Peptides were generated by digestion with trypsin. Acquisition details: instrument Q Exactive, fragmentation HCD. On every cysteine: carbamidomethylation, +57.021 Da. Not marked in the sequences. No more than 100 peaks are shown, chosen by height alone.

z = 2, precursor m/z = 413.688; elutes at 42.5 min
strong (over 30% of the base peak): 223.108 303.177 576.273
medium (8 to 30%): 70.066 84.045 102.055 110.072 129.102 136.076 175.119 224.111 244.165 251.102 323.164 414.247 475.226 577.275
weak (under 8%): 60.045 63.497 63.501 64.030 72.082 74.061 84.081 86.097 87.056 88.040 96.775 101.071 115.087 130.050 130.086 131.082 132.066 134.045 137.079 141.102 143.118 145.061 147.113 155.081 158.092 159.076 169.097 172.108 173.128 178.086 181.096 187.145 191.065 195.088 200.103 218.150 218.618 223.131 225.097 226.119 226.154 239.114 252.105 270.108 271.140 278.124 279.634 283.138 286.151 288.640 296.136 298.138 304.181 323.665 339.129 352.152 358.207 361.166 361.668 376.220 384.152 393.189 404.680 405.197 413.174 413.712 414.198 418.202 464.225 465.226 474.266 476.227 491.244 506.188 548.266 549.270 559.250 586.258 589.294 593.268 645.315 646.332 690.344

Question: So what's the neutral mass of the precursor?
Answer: With 1.00728 as the proton mass, (m/z − 1.00728) × 2 = 825.361 Da.

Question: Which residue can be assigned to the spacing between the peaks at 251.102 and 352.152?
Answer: Taking the difference yields 101.050, in agreement with threonine (T), residue mass 101.048.

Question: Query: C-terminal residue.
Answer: Residue: arginine (R).

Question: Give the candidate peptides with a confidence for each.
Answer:
#1 SYTGDQR: 95%

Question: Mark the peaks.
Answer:
* 223.108 = a2
* 303.177 = y2
* 576.273 = y5
* 136.076 = Y immonium
* 475.226 = y4
* 251.102 = b2
* 84.045 = Q-NH3 immonium
* 224.111 = a2 13C
* 577.275 = y5 13C
* 175.119 = y1
* 60.045 = a1
* 361.166 = y6-H2O++
* 74.061 = T immonium
* 304.181 = y2 13C
* 404.680 = precursor-H2O++
* 101.071 = Q immonium
* 476.227 = y4 13C
* 286.151 = y2-NH3
* 361.668 = y6-H2O++ 13C
* 559.250 = y5-NH3
* 418.202 = y3
* 88.040 = D immonium
* 288.640 = y5++
* 158.092 = y1-NH3
* 159.076 = internal TG
* 279.634 = y5-H2O++
* 506.188 = b5-H2O
* 352.152 = b3
* 137.079 = Y immonium 13C
* 131.082 = internal TG-CO
* 252.105 = b2 13C

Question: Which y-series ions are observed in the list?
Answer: y1, y2, y3, y4 and y5.

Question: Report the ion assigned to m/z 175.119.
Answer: m/z 175.119 represents y1, namely the last residue (R), charge 1+.